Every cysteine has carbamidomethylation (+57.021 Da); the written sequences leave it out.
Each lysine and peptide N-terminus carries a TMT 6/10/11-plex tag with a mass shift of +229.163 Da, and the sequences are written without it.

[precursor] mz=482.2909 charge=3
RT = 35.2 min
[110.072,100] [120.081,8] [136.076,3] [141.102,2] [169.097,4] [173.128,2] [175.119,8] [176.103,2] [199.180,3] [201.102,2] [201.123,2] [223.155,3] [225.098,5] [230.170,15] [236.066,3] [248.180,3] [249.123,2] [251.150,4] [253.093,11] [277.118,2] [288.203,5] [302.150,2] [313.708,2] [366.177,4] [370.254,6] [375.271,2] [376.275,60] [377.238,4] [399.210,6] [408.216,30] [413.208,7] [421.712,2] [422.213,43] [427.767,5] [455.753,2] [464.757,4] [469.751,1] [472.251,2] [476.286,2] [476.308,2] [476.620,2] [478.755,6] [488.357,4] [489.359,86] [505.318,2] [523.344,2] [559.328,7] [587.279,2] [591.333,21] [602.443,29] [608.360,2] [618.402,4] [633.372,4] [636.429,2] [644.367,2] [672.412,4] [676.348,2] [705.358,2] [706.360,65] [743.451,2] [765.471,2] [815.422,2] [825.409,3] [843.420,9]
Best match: FVDDHLIK (99%)
Modified residues: only the fixed ones
Formula: C62[13C]8H111N13[15N]2O17
Calculated mass: 1443.8491 Da
Matched intensity: 78%
Protein: Small ribosomal subunit protein uS19 (rpsS, A0A6P1ZCM3)
Organism: Oceanidesulfovibrio marinus
Termini: one end was not made by the enzyme
Order taken from the database: none
Labelled peaks: 110.072 immonium H, 120.081 immonium F, 223.155 int HL-28, 225.098 int DH-28, 230.170 intact tag, 251.150 int HL, 253.093 int DH, 366.177 int DHL, 370.254 y(4)^2+, 376.275 y(1), 377.238 b(1), 413.208 b(5)-18^2+, 422.213 b(5)^2+, 427.767 y(5)^2+, 469.751 b(6)-18^2+, 476.286 precursor-18^3+, 476.308 b(2), 476.620 precursor-18^3+ M+1, 478.755 b(6)^2+, 489.359 y(2), 591.333 b(3), 602.443 y(3), 706.360 b(4), 815.422 a(5), 825.409 b(5)-18, 843.420 b(5)

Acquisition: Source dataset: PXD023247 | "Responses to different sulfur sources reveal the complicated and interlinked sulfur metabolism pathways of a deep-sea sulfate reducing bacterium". In terms of species, the sample is from Oceanidesulfovibrio marinus. Sample conditions: run type: fraction series; strain: CS1; material: cells. Proteins were digested with trypsin. Mass spectrometer Q Exactive Plus, fragmentation HCD.